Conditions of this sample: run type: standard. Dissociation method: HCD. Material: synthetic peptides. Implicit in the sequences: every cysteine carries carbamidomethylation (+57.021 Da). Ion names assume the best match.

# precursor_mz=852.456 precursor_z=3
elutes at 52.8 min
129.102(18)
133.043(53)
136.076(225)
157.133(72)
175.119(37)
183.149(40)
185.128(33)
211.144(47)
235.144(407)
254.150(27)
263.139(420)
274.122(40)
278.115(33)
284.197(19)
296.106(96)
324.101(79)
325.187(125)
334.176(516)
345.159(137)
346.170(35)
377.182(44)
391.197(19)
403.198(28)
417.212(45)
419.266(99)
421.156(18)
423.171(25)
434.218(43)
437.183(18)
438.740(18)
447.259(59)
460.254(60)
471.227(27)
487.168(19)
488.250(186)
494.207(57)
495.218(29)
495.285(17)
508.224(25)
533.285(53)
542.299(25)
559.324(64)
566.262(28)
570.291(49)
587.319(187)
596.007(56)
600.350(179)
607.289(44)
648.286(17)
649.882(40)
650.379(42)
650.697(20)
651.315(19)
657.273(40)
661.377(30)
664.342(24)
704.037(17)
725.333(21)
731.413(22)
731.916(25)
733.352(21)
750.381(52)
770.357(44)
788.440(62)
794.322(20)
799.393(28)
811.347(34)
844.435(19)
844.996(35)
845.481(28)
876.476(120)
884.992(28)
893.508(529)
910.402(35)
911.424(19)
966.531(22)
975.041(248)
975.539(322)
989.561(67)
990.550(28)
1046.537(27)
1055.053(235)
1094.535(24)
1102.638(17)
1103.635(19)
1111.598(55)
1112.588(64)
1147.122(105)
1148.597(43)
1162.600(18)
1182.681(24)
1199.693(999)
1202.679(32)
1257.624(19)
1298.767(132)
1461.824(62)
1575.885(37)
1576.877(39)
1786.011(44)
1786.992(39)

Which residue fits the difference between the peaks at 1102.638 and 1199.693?
Observed difference: 97.055. Matching residue: proline (P). Residue mass: 97.053.

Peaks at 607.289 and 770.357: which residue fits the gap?
The observed gap, 163.068, agrees with the residue mass of tyrosine (Y), 163.063.

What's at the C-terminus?
R, arginine.

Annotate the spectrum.
* 175.119 = y1
* 434.218 = y3
* 533.285 = y4
* 661.377 = y5
* 876.476 = y7
* 438.740 = y7++
* 989.561 = y8
* 495.285 = y8++
* 1102.638 = y9
* 1199.693 = y10
* 600.350 = y10++
* 1298.767 = y11
* 649.882 = y11++
* 1461.824 = y12
* 731.413 = y12++
* 1575.885 = y13
* 788.440 = y13++
* 1786.011 = y15
* 893.508 = y15++
* 975.041 = y16++
* 1055.053 = y17++
* 1111.598 = y18++
* 1147.122 = y19++
* 263.139 = b2
* 334.176 = b3
* 447.259 = b4
* 607.289 = b5
* 770.357 = b6
* 1094.535 = b9
* 1182.681 = y10-NH3
* 884.992 = y15-NH3++
* 966.531 = y16-NH3++
* 1046.537 = y17-NH3++
* 235.144 = a2
* 419.266 = a4
* 157.133 = int(AI-CO)
* 183.149 = int(PL-CO)
* 185.128 = int(AI)
* 211.144 = int(PL)
* 274.122 = int(IC)
* 278.115 = int(NY)
* 284.197 = int(VAI)
* 296.106 = int(CY-CO)
* 324.101 = int(CY)
* 325.187 = int(PLN)
* 345.159 = int(AIC)
* 377.182 = int(NYV)
* 391.197 = int(LNY)
* 421.156 = int(CYP)
* 437.183 = int(ICY)
* 488.250 = int(YPLN)
* 508.224 = int(AICY)
* 587.319 = int(PLNYV)
* 133.043 = imm(C(cam))
* 136.076 = imm(Y)
* 650.379 = y11++ isotope
* 731.916 = y12++ isotope
* 975.539 = y16++ isotope
* 1103.635 = y9 isotope
* 1576.877 = y13 isotope

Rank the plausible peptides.
#1 YVAICYPLNYVPIISQKVCVR	99%

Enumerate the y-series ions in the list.
y1, y3, y4, y5, y7, y8, y9, y10, y11, y12, y13, y15, y16, y17, y18 and y19.

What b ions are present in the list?
b2, b3, b4, b5, b6 and b9.

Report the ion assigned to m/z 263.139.
m/z: 263.139 | Ion: b2 | Description: the first 2 residues (YV), charge 1+

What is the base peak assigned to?
Ion: y10. m/z: 1199.693. Corresponds to the last 10 residues (PIISQKVCVR), charge 1+.